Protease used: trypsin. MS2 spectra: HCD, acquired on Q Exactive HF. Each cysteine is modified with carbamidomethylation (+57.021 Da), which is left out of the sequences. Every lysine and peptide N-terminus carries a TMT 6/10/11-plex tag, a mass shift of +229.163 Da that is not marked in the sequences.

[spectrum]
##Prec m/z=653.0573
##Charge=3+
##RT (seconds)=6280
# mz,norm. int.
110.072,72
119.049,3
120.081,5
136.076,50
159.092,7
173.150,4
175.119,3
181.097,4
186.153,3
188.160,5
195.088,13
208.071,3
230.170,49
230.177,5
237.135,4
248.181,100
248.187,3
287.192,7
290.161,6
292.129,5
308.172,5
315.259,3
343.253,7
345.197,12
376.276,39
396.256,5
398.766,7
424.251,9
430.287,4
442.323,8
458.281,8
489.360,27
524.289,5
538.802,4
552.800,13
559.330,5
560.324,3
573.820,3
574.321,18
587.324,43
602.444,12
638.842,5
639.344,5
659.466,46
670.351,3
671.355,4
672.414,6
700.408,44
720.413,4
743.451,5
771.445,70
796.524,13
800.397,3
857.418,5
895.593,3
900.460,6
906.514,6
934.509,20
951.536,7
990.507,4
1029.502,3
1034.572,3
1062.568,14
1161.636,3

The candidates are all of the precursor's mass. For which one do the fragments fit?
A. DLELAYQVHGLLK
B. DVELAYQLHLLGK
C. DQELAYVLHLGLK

Select A (DLELAYQVHGLLK). Ion types: b and y; matched: 15 for A, 6 for B and 7 for C.

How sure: 0.99
Fragment matches: 110.072: H immonium, 136.076: Y immonium, 195.088: internal HG, 230.170: whole tag, 237.135: internal VH, 292.129: internal YQ, 308.172: internal HGL, 345.197: b1, 376.276: y1, 398.766: y5(2+), 430.287: a2, 458.281: b2, 489.360: y2, 559.330: a3, 587.324: b3, 602.444: y3, 659.466: y4, 672.414: a4, 700.408: b4, 743.451: a5, 771.445: b5, 796.524: y5, 895.593: y6, 906.514: a6, 934.509: b6, 1034.572: a7, 1062.568: b7, 1161.636: b8